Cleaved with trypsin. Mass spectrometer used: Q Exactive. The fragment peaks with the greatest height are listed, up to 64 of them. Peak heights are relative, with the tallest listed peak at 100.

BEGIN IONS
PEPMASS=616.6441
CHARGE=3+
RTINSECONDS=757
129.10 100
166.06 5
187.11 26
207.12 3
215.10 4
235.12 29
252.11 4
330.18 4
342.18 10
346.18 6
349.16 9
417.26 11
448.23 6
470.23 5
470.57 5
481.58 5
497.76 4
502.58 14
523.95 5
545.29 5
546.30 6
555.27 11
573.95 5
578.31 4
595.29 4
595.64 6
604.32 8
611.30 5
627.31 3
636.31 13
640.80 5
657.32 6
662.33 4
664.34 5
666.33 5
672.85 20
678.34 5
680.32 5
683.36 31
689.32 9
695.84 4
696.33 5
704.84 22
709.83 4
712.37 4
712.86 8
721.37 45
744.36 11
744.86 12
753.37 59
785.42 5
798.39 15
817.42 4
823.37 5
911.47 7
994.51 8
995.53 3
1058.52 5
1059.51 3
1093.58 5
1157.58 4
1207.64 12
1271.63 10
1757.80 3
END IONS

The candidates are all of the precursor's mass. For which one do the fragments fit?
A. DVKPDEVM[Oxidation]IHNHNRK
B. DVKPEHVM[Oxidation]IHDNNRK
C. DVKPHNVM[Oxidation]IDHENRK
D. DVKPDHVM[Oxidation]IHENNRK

C
b and y ions with a match: 5 for A, 5 for B, 15 for C and 5 for D.

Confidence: secure
Peaks accounted for:
y1-H2O	129.10
a2	187.11
b2	215.10
y5 2+	342.18
b6 2+	346.18
internal PHN	349.16
y3	417.26
internal PHNV	448.23
y12 3+	502.58
y4	546.30
y14 3+	578.31
y10-CH4SO 2+	604.32
y10-H2O 2+	627.31
y10 2+	636.31
y5-NH3	666.33
y11-CH4SO 2+	672.85
y5	683.36
y11-H2O 2+	695.84
y11-NH3 2+	696.33
y11 2+	704.84
y12-CH4SO 2+	721.37
y12-H2O 2+	744.36
y12-NH3 2+	744.86
y12 2+	753.37
y13-CH4SO 2+	785.42
y6	798.39
y13 2+	817.42
y7	911.47
y8-CH4SO	994.51
y8	1058.52
y9-CH4SO	1093.58
y9	1157.58
y10	1271.63